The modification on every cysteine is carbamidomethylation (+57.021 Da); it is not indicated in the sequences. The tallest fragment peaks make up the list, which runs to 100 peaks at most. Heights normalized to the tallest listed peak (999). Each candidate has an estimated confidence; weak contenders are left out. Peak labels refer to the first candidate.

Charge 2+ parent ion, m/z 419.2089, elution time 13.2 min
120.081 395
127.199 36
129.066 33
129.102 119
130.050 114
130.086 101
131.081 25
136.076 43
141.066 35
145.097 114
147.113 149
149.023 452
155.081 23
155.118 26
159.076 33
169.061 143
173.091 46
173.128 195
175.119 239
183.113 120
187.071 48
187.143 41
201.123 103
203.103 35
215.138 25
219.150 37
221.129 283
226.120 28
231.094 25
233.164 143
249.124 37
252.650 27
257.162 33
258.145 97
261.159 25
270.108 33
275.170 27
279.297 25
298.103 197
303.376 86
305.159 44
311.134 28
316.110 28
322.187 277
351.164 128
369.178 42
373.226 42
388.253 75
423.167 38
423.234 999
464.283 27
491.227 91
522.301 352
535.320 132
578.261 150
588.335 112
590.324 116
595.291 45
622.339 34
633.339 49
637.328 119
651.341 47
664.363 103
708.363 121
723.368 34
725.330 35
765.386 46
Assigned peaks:
423.23  y3
120.08  immonium F
522.30  y4
221.13  TF-CO internal
322.19  y2
175.12  y1
298.10  b3-H2O
173.13  VT-CO internal
169.06  b2-H2O
708.36  y6
183.11  VT-H2O internal
201.12  VT internal
633.34  y5-H2O
187.07  b2
651.34  y5
305.16  y2-NH3
249.12  TF internal
159.08  a2
316.11  b3
252.65  y4-H2O(2+)
Putative IDs: {"EGEVTFR": 0.99}
Modifications: none
Calculated monoisotopic mass: 836.4028 Da
Source protein: Endoplasmin (Hsp90b1, A0A2B4RPD3)
Taxon: Stylophora pistillata
Specificity: one end was not made by the enzyme
Order not fixed by the main ion series: none

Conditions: Digestion of the proteins employed trypsin. Fragmentation type: HCD.